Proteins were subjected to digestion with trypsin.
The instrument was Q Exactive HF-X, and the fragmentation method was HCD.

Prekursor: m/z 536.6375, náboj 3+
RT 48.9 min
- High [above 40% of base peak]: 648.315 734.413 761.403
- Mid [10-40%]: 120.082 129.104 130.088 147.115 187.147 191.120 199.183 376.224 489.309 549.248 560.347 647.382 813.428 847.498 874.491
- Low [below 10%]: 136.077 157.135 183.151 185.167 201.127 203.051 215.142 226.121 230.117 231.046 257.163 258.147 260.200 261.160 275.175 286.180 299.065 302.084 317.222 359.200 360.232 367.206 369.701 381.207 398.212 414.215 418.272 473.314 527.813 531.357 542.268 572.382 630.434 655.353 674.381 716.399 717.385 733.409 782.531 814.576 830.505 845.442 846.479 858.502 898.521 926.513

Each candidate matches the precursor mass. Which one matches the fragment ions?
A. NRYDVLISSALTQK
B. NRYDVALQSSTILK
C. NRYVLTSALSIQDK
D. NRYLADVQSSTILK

A, sequence NRYDVLISSALTQK. The b and y ions that match come to 13 for A, 6 for B, 2 for C and 4 for D.

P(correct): 0.99
Annotated peaks:
- 129.104: y(1)-H2O
- 130.088: y(1)-NH3
- 136.077: imm(Y)
- 147.115: y(1)
- 187.147: internal LT-CO
- 201.127: internal IS
- 215.142: internal LT
- 230.117: internal TQ
- 257.163: y(2)-H2O
- 258.147: y(2)-NH3
- 275.175: y(2)
- 286.180: internal ALT
- 359.200: y(3)-NH3
- 376.224: y(3)
- 381.207: b(6)^2
- 489.309: y(4)
- 549.248: b(4)
- 560.347: y(5)
- 647.382: y(6)
- 648.315: b(5)
- 716.399: y(7)-H2O
- 717.385: y(7)-NH3
- 733.409: a(6)
- 734.413: y(7)
- 761.403: b(6)
- 847.498: y(8)
- 874.491: b(7)